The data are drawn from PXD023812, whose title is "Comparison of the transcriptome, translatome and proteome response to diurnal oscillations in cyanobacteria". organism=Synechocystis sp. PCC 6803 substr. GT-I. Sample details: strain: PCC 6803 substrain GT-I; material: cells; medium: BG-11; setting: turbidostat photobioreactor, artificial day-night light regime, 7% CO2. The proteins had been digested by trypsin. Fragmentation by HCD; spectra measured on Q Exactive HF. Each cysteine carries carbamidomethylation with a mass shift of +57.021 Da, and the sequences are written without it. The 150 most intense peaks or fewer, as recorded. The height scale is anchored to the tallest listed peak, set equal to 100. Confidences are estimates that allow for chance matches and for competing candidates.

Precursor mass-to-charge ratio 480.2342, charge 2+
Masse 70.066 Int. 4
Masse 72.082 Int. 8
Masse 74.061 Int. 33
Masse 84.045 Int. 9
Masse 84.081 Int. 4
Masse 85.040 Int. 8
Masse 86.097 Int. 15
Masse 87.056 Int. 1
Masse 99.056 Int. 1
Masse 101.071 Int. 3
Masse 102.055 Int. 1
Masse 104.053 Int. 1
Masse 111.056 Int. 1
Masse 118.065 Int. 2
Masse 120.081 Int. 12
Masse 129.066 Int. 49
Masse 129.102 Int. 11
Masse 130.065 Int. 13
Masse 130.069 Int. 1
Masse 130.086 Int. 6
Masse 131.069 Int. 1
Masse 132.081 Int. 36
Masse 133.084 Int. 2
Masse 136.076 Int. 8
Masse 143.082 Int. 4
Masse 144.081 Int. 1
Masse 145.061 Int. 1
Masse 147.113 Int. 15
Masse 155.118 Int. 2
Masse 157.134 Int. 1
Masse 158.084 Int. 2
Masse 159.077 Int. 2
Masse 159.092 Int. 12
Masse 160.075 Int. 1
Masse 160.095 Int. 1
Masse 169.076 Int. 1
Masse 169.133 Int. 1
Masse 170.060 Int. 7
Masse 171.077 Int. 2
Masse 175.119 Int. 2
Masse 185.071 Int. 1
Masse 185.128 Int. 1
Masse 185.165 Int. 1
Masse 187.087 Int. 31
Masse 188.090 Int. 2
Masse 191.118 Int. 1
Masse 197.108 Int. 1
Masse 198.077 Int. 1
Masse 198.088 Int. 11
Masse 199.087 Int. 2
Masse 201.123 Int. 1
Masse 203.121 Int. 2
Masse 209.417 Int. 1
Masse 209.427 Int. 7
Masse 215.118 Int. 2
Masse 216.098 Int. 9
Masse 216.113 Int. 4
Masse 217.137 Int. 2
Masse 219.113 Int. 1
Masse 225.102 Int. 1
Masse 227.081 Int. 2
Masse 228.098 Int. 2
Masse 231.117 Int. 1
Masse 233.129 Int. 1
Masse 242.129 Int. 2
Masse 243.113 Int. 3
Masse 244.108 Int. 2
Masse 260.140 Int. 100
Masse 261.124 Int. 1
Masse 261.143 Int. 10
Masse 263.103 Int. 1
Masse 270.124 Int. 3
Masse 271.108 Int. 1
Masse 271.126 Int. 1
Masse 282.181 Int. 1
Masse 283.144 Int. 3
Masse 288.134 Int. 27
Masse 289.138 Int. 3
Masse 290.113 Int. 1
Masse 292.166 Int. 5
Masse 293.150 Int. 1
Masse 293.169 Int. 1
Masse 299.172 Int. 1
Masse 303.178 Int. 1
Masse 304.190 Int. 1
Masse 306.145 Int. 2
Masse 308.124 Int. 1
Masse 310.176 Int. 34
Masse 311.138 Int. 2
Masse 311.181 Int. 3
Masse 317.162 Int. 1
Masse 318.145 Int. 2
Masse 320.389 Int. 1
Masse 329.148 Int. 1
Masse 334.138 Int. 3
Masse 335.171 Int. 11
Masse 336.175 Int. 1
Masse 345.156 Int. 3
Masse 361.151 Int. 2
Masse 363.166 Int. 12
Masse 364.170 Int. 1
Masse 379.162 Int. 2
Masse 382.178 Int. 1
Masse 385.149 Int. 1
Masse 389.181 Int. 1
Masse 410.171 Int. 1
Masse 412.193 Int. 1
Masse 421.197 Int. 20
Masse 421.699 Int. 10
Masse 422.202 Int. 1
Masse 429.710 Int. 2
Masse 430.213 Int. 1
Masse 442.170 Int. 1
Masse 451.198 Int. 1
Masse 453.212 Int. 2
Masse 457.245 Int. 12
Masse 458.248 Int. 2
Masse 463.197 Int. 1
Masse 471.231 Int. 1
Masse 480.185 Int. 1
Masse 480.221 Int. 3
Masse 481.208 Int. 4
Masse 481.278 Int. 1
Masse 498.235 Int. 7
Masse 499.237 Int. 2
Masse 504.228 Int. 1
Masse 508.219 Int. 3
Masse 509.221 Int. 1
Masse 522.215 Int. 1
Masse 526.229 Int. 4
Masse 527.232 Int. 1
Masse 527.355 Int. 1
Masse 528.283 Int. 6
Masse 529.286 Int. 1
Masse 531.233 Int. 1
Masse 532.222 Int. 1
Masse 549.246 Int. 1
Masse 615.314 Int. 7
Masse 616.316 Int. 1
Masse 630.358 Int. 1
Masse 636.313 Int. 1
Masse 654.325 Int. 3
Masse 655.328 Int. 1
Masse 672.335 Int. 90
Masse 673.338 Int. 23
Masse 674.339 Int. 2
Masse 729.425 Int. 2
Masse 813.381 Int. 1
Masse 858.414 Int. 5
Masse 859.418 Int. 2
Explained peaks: 147.113 [y_1]; 310.176 [y_2]; 457.245 [y_3]; 528.283 [y_4]; 615.314 [y_5]; 672.335 [y_6]; 858.414 [y_7]; 429.710 [y_7²⁺]; 288.134 [b_2]; 345.156 [b_3]; 129.102 [y_1-H2O]; 130.086 [y_1-NH3]; 292.166 [y_2-H2O]; 293.150 [y_2-NH3]; 654.325 [y_6-H2O]; 421.197 [y_7-NH3²⁺]; 270.124 [b_2-H2O]; 74.061 [a_1]; 260.140 [a_2]; 317.162 [a_3]; 471.231 [prec-H2O²⁺]; 145.061 [int. GS]; 159.077 [int. SA]; 191.118 [int. AF-CO]; 198.088 [int. GSA-H2O]; 216.098 [int. GSA]; 216.113 [int. WG-CO]; 219.113 [int. AF]; 244.108 [int. WG]; 283.144 [int. FY-CO]; 306.145 [int. SAF]; 311.138 [int. FY]; 363.166 [int. GSAF]; 382.178 [int. AFY]; 84.081 [immonium K-NH3]; 120.081 [immonium F]; 136.076 [immonium Y]; 159.092 [immonium W]; 160.095 [immonium W M+1]; 261.143 [a_2 M+1]; 271.126 [b_2-H2O M+1]; 289.138 [b_2 M+1]; 293.169 [y_2-H2O M+1]; 311.181 [y_2 M+1]; 364.170 [int. GSAF M+1]; 421.699 [y_7-NH3²⁺ M+1]; 422.202 [y_7-NH3²⁺ M+2]; 430.213 [y_7²⁺ M+1]; 458.248 [y_3 M+1]; 529.286 [y_4 M+1]; 616.316 [y_5 M+1]; 655.328 [y_6-H2O M+1]; 673.338 [y_6 M+1]; 674.339 [y_6 M+2]; 859.418 [y_7 M+1]
Suggested sequence: TWGSAFYK
Certainty: 99%
Alternatives: n/a
Modified residues: none
Formula: C47H62N10O12
Error: -1.1 ppm
Matched intensity: 63%
Bond coverage: 7 of 7
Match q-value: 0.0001
Protein match: Slr0147 protein (slr0147, P74446)
Measured neutral mass: 958.454 Da